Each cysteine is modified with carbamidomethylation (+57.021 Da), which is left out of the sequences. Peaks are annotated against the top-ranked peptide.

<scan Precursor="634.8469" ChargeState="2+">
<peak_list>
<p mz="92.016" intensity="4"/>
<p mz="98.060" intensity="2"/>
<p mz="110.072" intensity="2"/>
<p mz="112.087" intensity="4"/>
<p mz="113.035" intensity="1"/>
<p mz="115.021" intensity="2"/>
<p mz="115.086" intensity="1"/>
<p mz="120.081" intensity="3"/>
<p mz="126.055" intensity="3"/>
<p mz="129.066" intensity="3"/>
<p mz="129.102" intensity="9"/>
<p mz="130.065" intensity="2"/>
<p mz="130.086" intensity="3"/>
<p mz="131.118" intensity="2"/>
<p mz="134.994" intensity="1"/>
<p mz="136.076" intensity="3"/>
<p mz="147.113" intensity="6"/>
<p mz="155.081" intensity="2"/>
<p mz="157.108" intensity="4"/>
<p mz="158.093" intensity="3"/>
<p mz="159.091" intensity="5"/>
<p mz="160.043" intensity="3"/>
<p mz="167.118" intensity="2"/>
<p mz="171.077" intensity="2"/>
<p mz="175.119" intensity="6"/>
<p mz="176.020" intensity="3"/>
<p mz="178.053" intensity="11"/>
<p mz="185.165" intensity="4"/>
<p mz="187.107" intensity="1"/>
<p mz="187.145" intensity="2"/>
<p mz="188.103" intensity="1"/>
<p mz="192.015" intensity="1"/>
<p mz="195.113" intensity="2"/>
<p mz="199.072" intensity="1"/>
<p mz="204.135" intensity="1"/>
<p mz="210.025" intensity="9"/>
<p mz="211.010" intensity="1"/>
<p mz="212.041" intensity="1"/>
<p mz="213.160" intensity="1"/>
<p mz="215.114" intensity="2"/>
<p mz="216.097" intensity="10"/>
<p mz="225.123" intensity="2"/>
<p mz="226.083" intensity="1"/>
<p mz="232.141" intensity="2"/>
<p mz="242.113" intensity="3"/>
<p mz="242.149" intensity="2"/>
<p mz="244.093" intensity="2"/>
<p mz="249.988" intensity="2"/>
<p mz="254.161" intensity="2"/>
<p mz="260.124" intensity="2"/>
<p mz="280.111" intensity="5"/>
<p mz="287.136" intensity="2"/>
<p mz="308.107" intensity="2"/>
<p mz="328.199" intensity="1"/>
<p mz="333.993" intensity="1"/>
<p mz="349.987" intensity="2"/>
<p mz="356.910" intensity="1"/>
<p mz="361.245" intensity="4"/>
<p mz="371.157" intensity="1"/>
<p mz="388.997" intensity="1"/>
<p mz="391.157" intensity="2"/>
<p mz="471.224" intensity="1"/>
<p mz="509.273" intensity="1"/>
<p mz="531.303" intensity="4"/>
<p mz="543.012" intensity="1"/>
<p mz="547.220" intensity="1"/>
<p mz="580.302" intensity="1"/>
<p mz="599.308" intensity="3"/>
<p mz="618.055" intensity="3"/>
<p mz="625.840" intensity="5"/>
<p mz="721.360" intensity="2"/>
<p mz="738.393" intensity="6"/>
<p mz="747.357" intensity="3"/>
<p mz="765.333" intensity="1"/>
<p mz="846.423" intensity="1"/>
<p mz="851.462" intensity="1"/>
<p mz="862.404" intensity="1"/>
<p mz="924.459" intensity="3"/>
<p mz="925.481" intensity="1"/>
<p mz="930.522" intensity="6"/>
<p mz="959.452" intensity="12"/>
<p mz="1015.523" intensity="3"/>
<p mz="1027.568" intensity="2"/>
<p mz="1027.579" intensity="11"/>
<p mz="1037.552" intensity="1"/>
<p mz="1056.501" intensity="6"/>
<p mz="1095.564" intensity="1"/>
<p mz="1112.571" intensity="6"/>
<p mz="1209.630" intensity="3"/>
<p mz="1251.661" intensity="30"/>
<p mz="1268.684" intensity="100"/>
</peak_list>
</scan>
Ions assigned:
175.119 y1 +R
232.141 y2 +G
531.303 y4 +WI
1015.523 y9
1112.571 y10 +P
254.161 b2 +RP
738.393 b7
924.459 b8 +W
1037.552 b9 +I
157.108 y1-H2O
158.093 y1-NH3
215.114 y2-NH3
328.199 y3-NH3
1095.564 y10-NH3
721.360 b7-NH3
625.840 parent-H2O 2+
1268.684 parent
112.087 Imm-R-NH3
159.091 Imm-W
Hits:
1) RPGQGLEWIGR [90%]
Monoisotopic mass: 1267.6786 Da | Explained intensity: 41% | Cleavages seen: 6 of 10 | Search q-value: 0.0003 | Observed mass: 1267.679 Da | Order taken from the database: G3-E7

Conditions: Sample origin: Mus musculus. The protease used was trypsin. Spectra were acquired on Q Exactive HF. Multiply charged fragments may be listed at their singly charged m/z, since the data were charge-deconvoluted.